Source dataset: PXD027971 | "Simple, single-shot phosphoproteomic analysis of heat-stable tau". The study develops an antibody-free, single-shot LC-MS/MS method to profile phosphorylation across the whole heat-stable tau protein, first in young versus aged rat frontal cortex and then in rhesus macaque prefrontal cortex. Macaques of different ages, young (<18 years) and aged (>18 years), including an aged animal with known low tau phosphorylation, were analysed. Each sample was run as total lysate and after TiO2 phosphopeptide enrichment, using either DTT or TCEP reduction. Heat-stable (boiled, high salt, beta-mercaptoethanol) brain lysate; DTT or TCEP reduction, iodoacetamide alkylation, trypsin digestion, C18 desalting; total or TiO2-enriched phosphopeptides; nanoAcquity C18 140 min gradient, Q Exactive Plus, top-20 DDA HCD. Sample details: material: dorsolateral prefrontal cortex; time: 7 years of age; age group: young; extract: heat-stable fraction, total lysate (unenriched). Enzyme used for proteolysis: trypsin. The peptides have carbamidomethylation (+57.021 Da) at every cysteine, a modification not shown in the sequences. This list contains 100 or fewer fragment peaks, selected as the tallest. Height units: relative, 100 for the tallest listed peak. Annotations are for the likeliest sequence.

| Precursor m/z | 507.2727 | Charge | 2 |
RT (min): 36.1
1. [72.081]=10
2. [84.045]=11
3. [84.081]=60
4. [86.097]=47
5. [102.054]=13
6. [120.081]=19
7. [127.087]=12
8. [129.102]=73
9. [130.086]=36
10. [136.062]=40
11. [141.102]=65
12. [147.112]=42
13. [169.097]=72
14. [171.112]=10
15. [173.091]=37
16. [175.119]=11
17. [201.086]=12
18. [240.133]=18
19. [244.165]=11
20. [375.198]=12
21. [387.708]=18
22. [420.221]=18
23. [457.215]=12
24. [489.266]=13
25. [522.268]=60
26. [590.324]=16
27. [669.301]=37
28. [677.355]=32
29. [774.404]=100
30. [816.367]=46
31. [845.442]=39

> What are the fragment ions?
175.119 (y1 +R), 420.221 (y4 +ASS), 590.324 (y6 +AV), 677.355 (y7 +S), 774.404 (y8 +P), 387.708 (y8++), 845.442 (y9 +A), 169.097 (b2 +AP), 240.133 (b3 +A), 141.102 (a2), 72.081 (Imm-V)

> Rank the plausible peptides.
APAPSAVASSR (prob. 99%)

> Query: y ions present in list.
y1, y4, y6, y7, y8 and y9.